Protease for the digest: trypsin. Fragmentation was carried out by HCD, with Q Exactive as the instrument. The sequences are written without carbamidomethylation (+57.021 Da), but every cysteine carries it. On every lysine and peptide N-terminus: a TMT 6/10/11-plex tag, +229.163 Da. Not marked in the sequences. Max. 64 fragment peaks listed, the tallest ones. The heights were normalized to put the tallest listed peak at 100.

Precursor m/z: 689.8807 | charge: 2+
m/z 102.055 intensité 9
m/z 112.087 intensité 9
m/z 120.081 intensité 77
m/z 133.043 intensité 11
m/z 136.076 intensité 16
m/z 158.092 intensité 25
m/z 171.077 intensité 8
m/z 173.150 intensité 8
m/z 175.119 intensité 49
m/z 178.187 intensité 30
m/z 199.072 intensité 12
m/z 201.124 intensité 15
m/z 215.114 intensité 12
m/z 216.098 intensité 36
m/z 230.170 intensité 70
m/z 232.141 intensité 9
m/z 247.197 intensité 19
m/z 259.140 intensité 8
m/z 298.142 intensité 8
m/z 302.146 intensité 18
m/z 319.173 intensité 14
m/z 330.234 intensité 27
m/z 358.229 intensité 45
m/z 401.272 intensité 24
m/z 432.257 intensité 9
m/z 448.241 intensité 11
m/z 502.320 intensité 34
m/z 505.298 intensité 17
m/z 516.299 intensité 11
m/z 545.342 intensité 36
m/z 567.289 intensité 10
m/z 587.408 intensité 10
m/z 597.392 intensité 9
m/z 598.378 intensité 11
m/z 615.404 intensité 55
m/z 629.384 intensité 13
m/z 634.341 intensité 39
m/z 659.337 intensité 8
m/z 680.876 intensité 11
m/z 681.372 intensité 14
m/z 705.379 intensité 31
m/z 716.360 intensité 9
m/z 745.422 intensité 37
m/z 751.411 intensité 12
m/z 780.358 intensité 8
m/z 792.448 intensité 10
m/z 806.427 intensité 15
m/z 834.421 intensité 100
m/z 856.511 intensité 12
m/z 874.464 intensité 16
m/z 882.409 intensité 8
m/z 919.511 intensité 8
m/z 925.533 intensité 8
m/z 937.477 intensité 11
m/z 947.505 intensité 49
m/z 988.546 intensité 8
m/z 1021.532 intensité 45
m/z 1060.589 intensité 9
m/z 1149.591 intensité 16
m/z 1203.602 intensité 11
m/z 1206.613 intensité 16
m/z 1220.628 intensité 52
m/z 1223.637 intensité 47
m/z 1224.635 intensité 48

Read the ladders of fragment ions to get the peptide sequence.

The neutral mass is 1377.747 Da for the 2+ precursor at m/z 689.8807.

y series, read from the C-terminus, starting from water plus a proton (19.018):
y1 175.119: +156.101 = R
y2 232.141: +57.022 = G
y3 319.173: +87.032 = S
y4 432.257: +113.084 = L/I
y5 545.342: +113.085 = L/I
y7 745.422: +200.080 = a gap that fits A + E (order open)
y8 874.464: +129.042 = E
y9 1021.532: +147.068 = F
The whole peptide (MH+) lies 357.22 above the last y ion, matching Q with the terminal +229.16

Series: b; read from: N-terminus; start: a proton (1.007):
b1 358.229: +357.222 = Q with the terminal +229.16
b2 505.298: +147.069 = F
b3 634.341: +129.043 = E
b4 705.379: +71.038 = A
b5 834.421: +129.042 = E
b6 947.505: +113.084 = L/I
b7 1060.589: +113.084 = L/I
Subtract the last b ion from the whole peptide (MH+, less water): 300.15 = an open gap

So the match is QFEAELLSGR, and its mass works out to 1377.746 Da. The steps do not tell L from I, so the letters chosen there are not shown by the ladders.

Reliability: 99%
Fragment assignments:
102.055  imm E
112.087  imm R-17
120.081  imm F
158.092  y1-17
175.119  y1
201.124  LS internal
215.114  y2-17
230.170  whole tag
232.141  y2
302.146  y3-17
319.173  y3
330.234  a1
358.229  b1
432.257  y4
505.298  b2
545.342  y5
634.341  b3
680.876  precursor-18(2+)
681.372  precursor-17(2+)
705.379  b4
745.422  y7
806.427  a5
834.421  b5
874.464  y8
919.511  a6
947.505  b6
1021.532  y9
1060.589  b7